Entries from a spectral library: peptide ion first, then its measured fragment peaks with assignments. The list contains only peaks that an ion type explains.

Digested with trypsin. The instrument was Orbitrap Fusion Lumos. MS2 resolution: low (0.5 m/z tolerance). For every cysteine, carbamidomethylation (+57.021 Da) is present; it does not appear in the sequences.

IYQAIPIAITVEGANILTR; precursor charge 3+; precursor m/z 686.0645
249.16: 8 a(2),
276.28: 7 y(2),
389.25: 6 y(3),
405.39: 12 b(3),
476.24: 24 b(4),
477.10: 3 b(4) 13C,
502.34: 4 y(4),
533.95: 7 b(10)-H2O²⁺,
572.42: 4 b(5)-NH3,
589.36: 24 b(5),
599.41: 3 y(5)-NH3,
616.37: 8 y(5),
668.41: 8 b(6)-H2O,
734.66: 4 y(14)²⁺,
744.49: 72 y(7),
771.54: 3 a(7),
781.42: 3 b(7)-H2O,
799.56: 6 b(7),
855.49: 9 y(8)-H2O,
856.44: 3 y(8)-H2O 13C,
870.54: 23 b(8),
873.52: 100 y(8),
972.56: 35 y(9),
983.66: 6 b(9),
1055.62: 4 y(10)-H2O,
1066.70: 5 b(10)-H2O,
1073.67: 40 y(10),
1084.60: 4 b(10),
1186.75: 9 y(11),
1257.83: 14 y(12),
1467.94: 9 y(14)
Probability correct: 99%

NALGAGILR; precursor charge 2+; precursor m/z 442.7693
158.14: 13 a(2) or y(1)-NH3,
175.20: 3 y(1),
186.14: 13 b(2),
281.22: 2 b(3)-H2O,
282.20: 4 b(3)-NH3,
288.29: 2 y(2),
299.26: 12 b(3),
401.34: 1 y(3),
434.01: 2 parent-H2O²⁺,
458.43: 11 y(4),
529.44: 11 y(5),
586.44: 100 y(6),
699.52: 70 y(7),
770.52: 4 y(8)
Probability correct: 99%

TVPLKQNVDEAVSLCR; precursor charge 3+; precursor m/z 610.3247
173.14: 23 a(2),
201.14: 10 b(2),
298.17: 9 b(3),
448.25: 9 y(3),
449.09: 3 y(3) 13C,
498.16: 13 b(9)²⁺,
522.32: 9 b(5)-NH3,
535.33: 37 y(4),
544.00: 22 y(14)³⁺,
634.37: 27 y(5),
705.46: 17 y(6),
709.99: 19 y(12)²⁺,
766.68: 11 y(13)²⁺,
815.17: 100 y(14)²⁺,
834.51: 15 y(7),
949.43: 23 y(8),
995.55: 14 b(9),
1162.64: 12 y(10),
1273.72: 5 y(11)-NH3,
1290.68: 15 y(11),
1418.82: 5 y(12)
Probability correct: 99%

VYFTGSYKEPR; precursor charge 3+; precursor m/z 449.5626
175.19: 6 y(1),
235.19: 38 a(2),
263.15: 11 b(2),
272.18: 55 y(2),
346.95: 5 y(5)²⁺,
390.34: 7 y(6)²⁺,
401.25: 11 y(3),
418.88: 38 y(7)²⁺,
460.44: 15 y(8)-H2O²⁺,
469.43: 64 y(8)²⁺,
529.35: 24 y(4),
533.97: 22 y(9)-H2O²⁺,
542.98: 100 y(9)²⁺,
615.44: 10 y(10)-H2O²⁺,
624.52: 47 y(10)²⁺,
692.40: 24 y(5),
779.41: 17 y(6),
836.44: 96 y(7),
937.52: 96 y(8)
Probability correct: 99%